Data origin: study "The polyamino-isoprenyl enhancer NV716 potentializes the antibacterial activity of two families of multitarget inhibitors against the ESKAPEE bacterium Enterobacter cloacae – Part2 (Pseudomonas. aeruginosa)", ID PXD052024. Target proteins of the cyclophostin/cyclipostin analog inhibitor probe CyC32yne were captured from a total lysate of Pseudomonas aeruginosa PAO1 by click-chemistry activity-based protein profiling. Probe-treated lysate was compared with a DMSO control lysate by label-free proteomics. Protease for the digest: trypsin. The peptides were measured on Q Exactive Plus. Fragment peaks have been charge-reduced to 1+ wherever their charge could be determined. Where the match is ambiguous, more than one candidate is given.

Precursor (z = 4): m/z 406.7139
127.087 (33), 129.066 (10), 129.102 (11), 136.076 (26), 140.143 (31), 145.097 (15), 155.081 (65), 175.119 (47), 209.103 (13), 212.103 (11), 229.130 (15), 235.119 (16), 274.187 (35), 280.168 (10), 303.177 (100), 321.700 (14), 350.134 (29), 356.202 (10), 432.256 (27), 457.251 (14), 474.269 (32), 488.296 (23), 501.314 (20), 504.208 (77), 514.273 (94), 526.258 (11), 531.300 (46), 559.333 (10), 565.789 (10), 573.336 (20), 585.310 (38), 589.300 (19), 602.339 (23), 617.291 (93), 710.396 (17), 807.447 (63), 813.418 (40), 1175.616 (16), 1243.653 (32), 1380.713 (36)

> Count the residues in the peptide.
Length: 15 residues.

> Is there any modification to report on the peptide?
Negative.

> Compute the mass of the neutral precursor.
The value is 1622.826 Da, the product of (m/z − 1.00728) and 4.

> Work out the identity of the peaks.
- 145.097: a2
- 155.081: b2-H2O
- 175.119: y1
- 274.187: y2
- 474.269: y4
- 526.258: b10²⁺
- 565.789: y10²⁺
- 573.336: y5
- 710.396: y6
- 807.447: y7
- 1243.653: y11
- 1380.713: y12

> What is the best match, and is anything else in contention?
  ATAHLADHPHVAEVR | 0.99

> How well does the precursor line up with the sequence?
Theory gives m/z 406.7142; the error is then -0.8 ppm.

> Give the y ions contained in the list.
y1, y2, y4, y5, y6, y7, y10, y11 and y12.